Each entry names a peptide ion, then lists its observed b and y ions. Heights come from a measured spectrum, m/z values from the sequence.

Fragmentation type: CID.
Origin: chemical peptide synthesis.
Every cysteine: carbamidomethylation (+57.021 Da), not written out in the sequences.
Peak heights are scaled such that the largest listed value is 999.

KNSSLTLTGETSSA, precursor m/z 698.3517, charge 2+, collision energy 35
- 243.145	20 [b(2)]
- 264.119	61 [y(3)]
- 330.177	23 [b(3)]
- 365.167	119 [y(4)]
- 417.209	43 [b(4)]
- 423.240	5 [b(8) 2+]
- 494.209	44 [y(5)]
- 516.272	24 [b(10) 2+]
- 530.293	460 [b(5)]
- 551.231	424 [y(6)]
- 566.796	127 [b(11) 2+]
- 610.312	140 [b(12) 2+]
- 631.341	407 [b(6)]
- 652.278	862 [y(7)]
- 653.828	486 [b(13) 2+]
- 744.425	999 [b(7)]
- 765.362	374 [y(8)]
- 845.473	781 [b(8)]
- 866.410	523 [y(9)]
- 902.494	90 [b(9)]
- 979.494	102 [y(10)]
- 1031.537	444 [b(10)]
- 1066.526	50 [y(11)]
- 1132.584	285 [b(11)]
- 1153.558	44 [y(12)]
- 1219.616	180 [b(12)]
- 1267.601	13 [y(13)]
- 1306.649	2 [b(13)]

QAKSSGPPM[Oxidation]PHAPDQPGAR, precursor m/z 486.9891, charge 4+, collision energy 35
- 175.119	67 [y(1)]
- 200.103	23 [b(2)]
- 200.619	208 [y(4) 2+]
- 208.119	19 [b(4) 2+]
- 246.156	33 [y(2)]
- 264.648	16 [y(5) 2+]
- 280.145	30 [b(6) 2+]
- 303.178	92 [y(3)]
- 322.162	8 [y(6) 2+]
- 328.198	15 [b(3)]
- 328.672	151 [b(7) 2+]
- 349.177	23 [y(10) 3+]
- 370.688	180 [y(7) 2+]
- 377.198	70 [b(8) 2+]
- 398.189	55 [y(11) 3+]
- 400.230	787 [y(4)]
- 402.529	186 [b(12) 3+]
- 406.206	202 [y(8) 2+]
- 415.230	75 [b(4)]
- 430.540	540 [y(12) 3+]
- 450.716	187 [b(9) 2+]
- 462.891	383 [y(13) 3+]
- 473.222	518 [b(14) 3+]
- 481.898	223 [y(14) 3+]
- 499.242	51 [b(10) 2+]
- 502.262	32 [b(5)]
- 510.909	219 [y(15) 3+]
- 515.909	412 [b(15) 3+]
- 523.262	230 [y(10) 2+]
- 528.289	163 [y(5)]
- 548.260	84 [b(16) 3+]
- 559.283	269 [b(6)]
- 567.267	174 [b(17) 3+]
- 590.946	96 [b(18) 3+]
- 596.780	170 [y(11) 2+]
- 603.290	110 [b(12) 2+]
- 606.297	505 [y(18) 3+]
- 643.316	820 [y(6)]
- 645.306	999 [y(12) 2+]
- 651.817	77 [b(13) 2+]
- 656.336	375 [b(7)]
- 693.833	84 [y(13) 2+]
- 709.330	297 [b(14) 2+]
- 722.344	980 [y(14) 2+]
- 740.369	186 [y(7)]
- 753.389	27 [b(8)]
- 765.860	37 [y(15) 2+]
- 773.359	154 [b(15) 2+]
- 809.376	18 [y(16) 2+]
- 811.406	18 [y(8)]
- 821.886	2 [b(16) 2+]
- 873.423	15 [y(17) 2+]
- 900.424	1 [b(9)]
- 1192.553	2 [y(11)]

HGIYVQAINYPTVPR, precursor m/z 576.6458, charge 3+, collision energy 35
- 175.119	19 [y(1)]
- 195.088	21 [b(2)]
- 236.121	5 [b(4) 2+]
- 236.648	5 [y(4) 2+]
- 272.172	474 [y(2)]
- 285.174	246 [y(5) 2+]
- 308.172	14 [b(3)]
- 349.685	96 [b(6) 2+]
- 366.706	111 [y(6) 2+]
- 371.240	31 [y(3)]
- 385.203	321 [b(7) 2+]
- 423.727	55 [y(7) 2+]
- 441.745	672 [b(8) 2+]
- 471.235	179 [b(4)]
- 472.288	123 [y(4)]
- 480.269	113 [y(8) 2+]
- 498.767	173 [b(9) 2+]
- 515.788	62 [y(9) 2+]
- 569.341	999 [y(5)]
- 570.303	400 [b(5)]
- 580.298	20 [b(10) 2+]
- 629.351	44 [y(11) 2+]
- 679.349	49 [b(12) 2+]
- 698.362	153 [b(6)]
- 728.883	340 [b(13) 2+]
- 732.404	285 [y(6)]
- 767.425	24 [y(13) 2+]
- 769.399	447 [b(7)]
- 777.409	23 [b(14) 2+]
- 795.936	3 [y(14) 2+]
- 846.447	425 [y(7)]
- 882.483	141 [b(8)]
- 959.531	37 [y(8)]
- 996.526	180 [b(9)]
- 1030.568	19 [y(9)]
- 1158.627	1 [y(10)]
- 1159.589	105 [b(10)]
- 1357.690	1 [b(12)]

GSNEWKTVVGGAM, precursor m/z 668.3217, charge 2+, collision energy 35
- 221.095	61 [y(2)]
- 259.104	32 [b(3)]
- 278.117	37 [y(3)]
- 335.138	265 [y(4)]
- 388.146	97 [b(4)]
- 402.188	18 [b(7) 2+]
- 434.207	250 [y(5)]
- 501.256	69 [b(9) 2+]
- 529.767	94 [b(10) 2+]
- 533.275	78 [y(6)]
- 539.273	80 [y(10) 2+]
- 558.278	157 [b(11) 2+]
- 574.226	242 [b(5)]
- 593.796	716 [b(12) 2+]
- 596.295	88 [y(11) 2+]
- 634.323	202 [y(7)]
- 639.811	473 [y(12) 2+]
- 702.321	106 [b(6)]
- 762.418	333 [y(8)]
- 803.368	62 [b(7)]
- 902.437	414 [b(8)]
- 948.497	411 [y(9)]
- 1001.505	999 [b(9)]
- 1058.526	280 [b(10)]
- 1077.540	39 [y(10)]
- 1115.548	141 [b(11)]
- 1186.585	129 [b(12)]
- 1191.583	5 [y(11)]
- 1278.615	2 [y(12)]

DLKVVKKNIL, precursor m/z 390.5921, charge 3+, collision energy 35
- 132.102	3 [y(1)]
- 228.644	43 [b(4) 2+]
- 342.226	38 [b(6) 2+]
- 357.213	41 [b(3)]
- 357.747	41 [y(6) 2+]
- 406.274	372 [b(7) 2+]
- 456.282	199 [b(4)]
- 463.295	999 [b(8) 2+]
- 487.324	184 [y(4)]
- 527.871	148 [y(9) 2+]
- 555.350	119 [b(5)]
- 615.419	144 [y(5)]
- 683.445	71 [b(6)]
- 714.487	67 [y(6)]
- 811.540	30 [b(7)]
- 813.556	50 [y(7)]
- 925.583	1 [b(8)]
- 941.651	1 [y(8)]